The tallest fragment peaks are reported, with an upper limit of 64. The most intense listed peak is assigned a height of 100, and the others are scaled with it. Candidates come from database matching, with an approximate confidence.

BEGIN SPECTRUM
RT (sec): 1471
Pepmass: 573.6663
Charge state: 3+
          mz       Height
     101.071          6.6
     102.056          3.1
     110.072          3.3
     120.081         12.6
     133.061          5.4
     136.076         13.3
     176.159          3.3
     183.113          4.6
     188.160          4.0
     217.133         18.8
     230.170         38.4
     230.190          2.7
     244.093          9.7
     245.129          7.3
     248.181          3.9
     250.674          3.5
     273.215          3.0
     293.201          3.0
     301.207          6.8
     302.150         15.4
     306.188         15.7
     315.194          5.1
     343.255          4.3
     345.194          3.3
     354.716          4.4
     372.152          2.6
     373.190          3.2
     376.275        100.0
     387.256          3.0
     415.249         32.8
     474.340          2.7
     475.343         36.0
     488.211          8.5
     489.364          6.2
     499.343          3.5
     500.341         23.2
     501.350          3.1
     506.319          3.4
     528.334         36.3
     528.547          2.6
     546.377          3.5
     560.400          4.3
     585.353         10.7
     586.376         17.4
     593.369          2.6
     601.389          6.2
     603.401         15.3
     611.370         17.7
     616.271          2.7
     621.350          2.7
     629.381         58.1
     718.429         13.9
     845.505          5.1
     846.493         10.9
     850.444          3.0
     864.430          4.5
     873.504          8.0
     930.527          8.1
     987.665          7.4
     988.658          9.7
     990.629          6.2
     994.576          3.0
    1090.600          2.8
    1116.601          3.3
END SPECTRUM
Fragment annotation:
mz,ion
101.071,imm(Q)
120.081,imm(F)
217.133,int PF-CO
230.170,tag ion
244.093,int DQ
245.129,int PF
273.215,a1
301.207,b1
302.150,int PFG
372.152,int GADQ
376.275,y1
387.256,a2
415.249,b2
475.343,y2
488.211,int PFGAD
500.341,a3
528.334,b3
586.376,y3-NH3
601.389,a4
603.401,y3
611.370,b4-H2O
616.271,int PFGADQ
629.381,b4
718.429,y4
845.505,a6
846.493,y6
873.504,b6
930.527,b7
1090.600,y8
Rank 1: [TMT6plex]-ANITPFGADQVK[TMT6plex] (confidence 0.99)
Modifications: a TMT 6/10/11-plex tag on the N-terminus and a TMT 6/10/11-plex tag on K12
Error: +0.1 ppm
From protein: Solute carrier family 15 member 4 (SLC15A4, A0A8V0ZFZ8)
Position in protein: 181-192
Neutral mass: 1717.977 Da

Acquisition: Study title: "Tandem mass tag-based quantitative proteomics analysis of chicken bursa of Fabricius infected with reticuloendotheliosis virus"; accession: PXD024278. The sample material stems from Gallus gallus. Experimental condition: strain: specific-pathogen-free chicken; material: bursa of Fabricius; fraction: 5. Proteins were cut into peptides with trypsin. Recorded with HCD fragmentation (instrument: Q Exactive Plus).